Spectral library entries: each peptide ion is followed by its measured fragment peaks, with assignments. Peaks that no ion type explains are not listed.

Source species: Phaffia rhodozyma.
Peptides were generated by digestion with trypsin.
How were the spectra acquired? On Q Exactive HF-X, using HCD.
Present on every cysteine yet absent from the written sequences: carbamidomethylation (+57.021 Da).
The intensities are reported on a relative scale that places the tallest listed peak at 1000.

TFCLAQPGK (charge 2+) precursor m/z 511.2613
BEGIN PEAKS
120.081|224 <immonium F>;
129.102|72 <y1-18>;
130.086|26 <y1-17>;
133.043|179 <immonium C(cam)>;
147.113|67 <y1>;
155.081|14 <int. PG>;
186.123|13 <y2-18>;
200.102|19 <int. AQ>;
204.134|71 <y2>;
221.128|1000 <a2>;
226.119|15 <int. QP>;
246.127|123 <int. CL-28>;
249.123|133 <b2>;
274.122|109 <int. CL>;
283.176|39 <y3-18>;
301.187|725 <y3>;
308.106|35 <int. FC>;
313.187|21 <int. LAQ>;
345.159|129 <int. CLA>;
387.203|37 <y7(2+)>;
409.154|58 <b3>;
411.234|46 <y4-18>;
412.218|92 <y4-17>;
429.245|37 <y4>;
473.217|90 <int. CLAQ>;
483.256|12 <y5-17>;
500.282|168 <y5>;
613.366|175 <y6>;
756.368|31 <y7-17>;
773.397|323 <y7>
END PEAKS
Est. probability: 99%

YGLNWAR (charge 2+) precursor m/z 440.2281
BEGIN PEAKS
136.076|1000 <immonium Y>;
175.119|156 <y1>;
193.097|78 <a2>;
221.092|127 <b2>;
246.156|81 <y2>;
432.235|107 <y3>;
529.250|63 <y4-17>;
546.278|297 <y4>;
659.362|201 <y5>;
716.383|548 <y6>
END PEAKS
Est. probability: 99%

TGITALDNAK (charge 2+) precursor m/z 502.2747
BEGIN PEAKS
129.102|669 <y1-18>;
130.086|315 <y1-17>;
131.081|136 <a2>;
147.113|462 <y1>;
159.076|217 <b2>;
272.160|252 <b3>;
332.192|154 <y3>;
447.219|229 <y4>;
560.303|275 <y5>;
631.338|331 <y6>;
732.388|1000 <y7>;
902.485|124 <y9>
END PEAKS
Est. probability: 99%

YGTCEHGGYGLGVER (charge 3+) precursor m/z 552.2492
BEGIN PEAKS
110.071|111 <immonium H>;
136.076|1000 <immonium Y>;
159.076|68 <int. GT>;
175.119|181 <y1>;
193.097|59 <a2>;
221.091|78 <b2>;
228.134|78 <int. GLG>;
460.251|235 <y4>;
522.766|138 <y10(2+)>;
578.769|50 <y11-17(2+)>;
630.356|136 <y6>;
667.300|72 <y12(2+)>;
717.826|109 <y13(2+)>;
737.329|130 <y14-18(2+)>;
746.337|208 <y14(2+)>;
850.436|45 <y8>;
907.462|215 <y9>;
1044.518|62 <y10>
END PEAKS
Est. probability: 99%

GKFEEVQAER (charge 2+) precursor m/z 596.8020
BEGIN PEAKS
120.081|93 <immonium F>;
158.092|72 <y1-17>;
169.097|178 <b2-17>;
175.119|596 <y1>;
186.124|658 <b2>;
286.151|458 <y2-18>;
304.161|1000 <y2>;
315.181|153 <b3-18>;
333.192|200 <b3>;
375.197|106 <y3>;
462.235|72 <b4>;
503.258|189 <y4>;
602.325|299 <y5>;
731.369|385 <y6>;
842.397|61 <y7-18>;
860.410|539 <y7>;
1007.479|994 <y8>
END PEAKS
Est. probability: 99%